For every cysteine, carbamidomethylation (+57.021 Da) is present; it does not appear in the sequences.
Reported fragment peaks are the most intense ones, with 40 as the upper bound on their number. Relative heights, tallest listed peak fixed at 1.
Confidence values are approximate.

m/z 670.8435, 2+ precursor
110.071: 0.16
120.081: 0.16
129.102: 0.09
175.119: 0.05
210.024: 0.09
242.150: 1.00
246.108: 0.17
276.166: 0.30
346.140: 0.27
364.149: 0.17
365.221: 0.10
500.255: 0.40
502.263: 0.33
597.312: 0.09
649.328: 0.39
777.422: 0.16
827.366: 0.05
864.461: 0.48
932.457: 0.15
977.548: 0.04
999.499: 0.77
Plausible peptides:
  FSELSKFPETR (firm)
PTMs: none; Precursor mass error: -3.6 ppm; Share of listed intensity explained: 45%; Backbone bonds with an ion: 8 of 10; From protein: Phenylalanine--tRNA ligase beta subunit (pheT, Q88K22); Species: Pseudomonas putida; Neutral mass: 1339.672 Da
Annotation: {"120.081": "immonium F", "175.119": "y1", "276.166": "y2", "346.140": "b3-H2O", "364.149": "b3", "502.263": "y4", "597.312": "y10++", "649.328": "y5", "777.422": "y6", "864.461": "y7", "977.548": "y8"}

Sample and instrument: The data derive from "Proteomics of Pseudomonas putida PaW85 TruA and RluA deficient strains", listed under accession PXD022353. In terms of species, the sample is from Pseudomonas putida KT2440. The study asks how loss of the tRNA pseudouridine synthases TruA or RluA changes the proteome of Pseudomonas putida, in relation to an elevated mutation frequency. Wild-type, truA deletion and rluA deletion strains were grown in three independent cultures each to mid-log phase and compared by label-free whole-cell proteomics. The digest was prepared with trypsin. Instrument | LTQ Orbitrap XL.